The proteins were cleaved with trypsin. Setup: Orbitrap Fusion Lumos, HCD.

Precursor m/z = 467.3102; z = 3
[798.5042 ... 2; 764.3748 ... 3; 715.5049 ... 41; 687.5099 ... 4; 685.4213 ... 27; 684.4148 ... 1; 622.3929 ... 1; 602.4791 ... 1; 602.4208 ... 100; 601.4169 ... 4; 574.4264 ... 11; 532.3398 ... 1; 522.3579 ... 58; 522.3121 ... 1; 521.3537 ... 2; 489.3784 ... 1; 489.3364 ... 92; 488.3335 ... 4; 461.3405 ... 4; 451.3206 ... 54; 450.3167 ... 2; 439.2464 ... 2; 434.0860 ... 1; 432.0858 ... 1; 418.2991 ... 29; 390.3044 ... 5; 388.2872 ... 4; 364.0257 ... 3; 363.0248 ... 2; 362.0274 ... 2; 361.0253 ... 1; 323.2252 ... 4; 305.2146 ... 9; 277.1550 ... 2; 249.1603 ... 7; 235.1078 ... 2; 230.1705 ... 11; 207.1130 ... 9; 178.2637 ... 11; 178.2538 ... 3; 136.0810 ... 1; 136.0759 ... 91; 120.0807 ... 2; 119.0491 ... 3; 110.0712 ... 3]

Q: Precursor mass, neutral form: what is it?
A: Computed: 1398.909 Da. Method: (m/z − 1.00728) × 3.

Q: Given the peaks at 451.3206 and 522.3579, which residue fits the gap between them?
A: The gap amounts to 71.0373; the matching residue is alanine (A) at residue mass 71.0371.

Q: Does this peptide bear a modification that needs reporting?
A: Reportable modification: yes; a TMTpro tag on the N-terminus and a TMTpro tag on K7.

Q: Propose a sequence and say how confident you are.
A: (+304.21)-LAILYAK(+304.21)
Estimated confidence: very strong
Alternatives: none in contention

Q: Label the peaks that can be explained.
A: {"136.0759": "imm(Y)", "207.1130": "YA-28 internal", "235.1078": "YA internal", "249.1603": "LY-28 internal", "277.1550": "LY internal", "305.2146": "tag ion", "390.3044": "a_1", "418.2991": "b_1", "451.3206": "y_1", "461.3405": "a_2", "489.3364": "b_2", "522.3579": "y_2", "574.4264": "a_3", "602.4208": "b_3", "685.4213": "y_3", "687.5099": "a_4", "715.5049": "b_4", "798.5042": "y_4"}

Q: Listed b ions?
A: b1, b2, b3 and b4.

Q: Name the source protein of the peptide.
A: Hsc70-interacting protein (St13, Q99L47), residues 146 to 152.